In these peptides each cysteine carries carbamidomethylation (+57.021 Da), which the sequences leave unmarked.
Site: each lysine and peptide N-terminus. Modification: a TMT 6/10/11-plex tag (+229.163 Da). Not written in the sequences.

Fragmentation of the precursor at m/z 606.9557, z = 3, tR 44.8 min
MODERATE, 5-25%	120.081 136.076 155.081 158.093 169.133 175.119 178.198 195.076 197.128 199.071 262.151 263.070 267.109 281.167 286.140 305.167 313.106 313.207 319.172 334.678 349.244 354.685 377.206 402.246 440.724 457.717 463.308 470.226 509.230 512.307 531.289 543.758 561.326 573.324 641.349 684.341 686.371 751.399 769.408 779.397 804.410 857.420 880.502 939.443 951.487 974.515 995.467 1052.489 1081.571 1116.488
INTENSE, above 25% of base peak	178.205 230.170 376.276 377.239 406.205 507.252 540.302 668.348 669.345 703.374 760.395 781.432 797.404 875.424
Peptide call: FYEQM(+15.99)N(+0.98)GPVTSGSR
Reliability: very strong
Theoretical neutral mass: 1817.8457 Da | Cleavages seen: 12 of 13 | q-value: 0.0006 | Taxon: Mus musculus
Labelled peaks:
175.119  y1+
262.151  y2+
319.172  y3+
406.205  y4+
507.252  y5+
703.374  y7+
760.395  y8+
875.424  y9+
377.239  b1+
540.302  b2+
669.345  b3+
797.404  b4+
1116.488  b7+
158.093  y1-NH3+
857.420  y9-H2O+
779.397  b4-H2O+
995.467  b6-CH4SO+
1052.489  b7-CH4SO+
349.244  a1+
512.307  a2+
641.349  a3+
769.408  a4+
155.081  GP internal
169.133  PV-CO internal
197.128  PV internal
263.070  M(+15.99)N(+0.98) internal
120.081  Imm-F
136.076  Imm-Y
230.170  whole tag

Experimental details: The origin of the sample is Mus musculus. The sample: run type: fraction series; material: liver; genotype: Hlcs floxed; time: 24 h fasted; tmt mix: eGFP-injected control and iCre-injected Hlcs liver knockout; fraction: 17. Digestion protease: trypsin. Fragmentation: HCD; instrument: Orbitrap Fusion Lumos.